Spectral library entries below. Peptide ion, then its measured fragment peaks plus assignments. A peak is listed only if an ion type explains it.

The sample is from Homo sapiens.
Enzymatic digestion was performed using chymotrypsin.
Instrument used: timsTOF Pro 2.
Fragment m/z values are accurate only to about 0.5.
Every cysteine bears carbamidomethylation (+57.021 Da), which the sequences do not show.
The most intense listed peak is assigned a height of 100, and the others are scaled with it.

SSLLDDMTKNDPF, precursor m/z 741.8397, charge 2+
[263.2, 85] = y2,
[270.2, 22] = b3-H2O,
[288.2, 63] = b3,
[373.3, 15] = a4,
[401.3, 31] = b4,
[498.3, 25] = b5-H2O,
[516.3, 31] = b5,
[598.3, 27] = y10 2+,
[620.3, 100] = y5,
[621.3, 46] = y5 13C,
[631.3, 17] = b6,
[659.3, 41] = b12 2+,
[704.4, 18] = y6-NH3,
[721.4, 52] = y6,
[722.4, 31] = y6 13C,
[762.4, 25] = b7,
[763.4, 14] = b7 13C,
[835.4, 32] = y7-NH3 or a8,
[852.4, 39] = y7,
[853.4, 14] = y7 13C,
[863.4, 14] = b8,
[967.4, 25] = y8,
[1082.4, 67] = y9,
[1195.5, 24] = y10
Match confidence: 0.99

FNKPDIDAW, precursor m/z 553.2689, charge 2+
[205.1, 10] = y1,
[245.1, 5] = b2-NH3,
[262.2, 14] = b2,
[276.2, 12] = y2,
[373.2, 13] = b3-NH3,
[415.7, 16] = b7 2+,
[585.3, 6] = b5-NH3,
[602.3, 19] = b5,
[603.3, 6] = b5 13C,
[698.3, 12] = b6-NH3 or y6-H2O,
[715.4, 33] = b6,
[716.3, 25] = y6,
[812.4, 6] = b7-H2O,
[813.4, 17] = b7-NH3,
[814.4, 5] = b7-NH3 13C,
[826.4, 5] = y7-H2O,
[827.4, 6] = y7-NH3,
[830.4, 66] = b7,
[831.4, 30] = b7 13C,
[844.4, 28] = y7,
[845.4, 13] = y7 13C,
[873.4, 21] = a8,
[883.4, 11] = b8-H2O,
[884.4, 19] = b8-NH3,
[885.4, 12] = b8-NH3 13C,
[901.4, 100] = b8,
[902.4, 45] = b8 13C,
[940.4, 5] = y8-H2O,
[958.5, 19] = y8,
[959.5, 14] = y8 13C
Match confidence: 0.99

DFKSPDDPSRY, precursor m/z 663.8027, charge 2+
[263.1, 4] = b2,
[373.2, 6] = b3-H2O,
[391.2, 12] = b3,
[425.2, 9] = y3,
[460.2, 6] = b4-H2O,
[478.3, 40] = b4,
[479.3, 8] = b4 13C,
[505.3, 9] = y4-NH3,
[522.3, 77] = y4,
[523.3, 20] = y4 13C,
[532.8, 35] = y9 2+,
[573.3, 13] = b10 2+,
[575.3, 5] = b5,
[606.3, 32] = y10 2+,
[637.3, 16] = y5,
[638.3, 5] = y5 13C,
[654.8, 17] = p-H2O 2+,
[690.3, 6] = b6,
[752.3, 6] = y6,
[787.3, 4] = b7-H2O,
[805.3, 27] = b7,
[806.3, 14] = b7 13C,
[849.4, 100] = y7,
[850.4, 42] = y7 13C,
[919.4, 4] = y8-NH3,
[936.4, 70] = y8,
[937.4, 37] = y8 13C,
[1064.5, 5] = y9
Match confidence: 0.99

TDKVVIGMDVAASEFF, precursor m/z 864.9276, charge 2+
[313.2, 60] = y2,
[345.2, 12] = b3,
[424.2, 10] = y3-H2O,
[426.3, 19] = b4-H2O,
[442.2, 10] = y3,
[444.3, 27] = b4,
[511.2, 9] = y4-H2O,
[515.3, 12] = a5,
[529.3, 21] = y4,
[543.3, 96] = b5,
[544.3, 39] = b5 13C,
[600.3, 11] = y5,
[628.4, 13] = a6,
[656.4, 100] = b6,
[671.3, 35] = y6,
[672.3, 15] = y6 13C,
[695.4, 9] = b7-H2O,
[708.9, 40] = b14 2+,
[713.4, 13] = b7,
[770.4, 14] = y7,
[844.5, 26] = b8,
[845.5, 13] = b8 13C,
[885.4, 7] = y8,
[959.5, 12] = b9,
[1058.5, 20] = b10,
[1059.5, 14] = b10 13C,
[1073.4, 30] = y10,
[1074.4, 10] = y10 13C,
[1129.6, 20] = b11,
[1200.6, 14] = b12
Match confidence: 0.99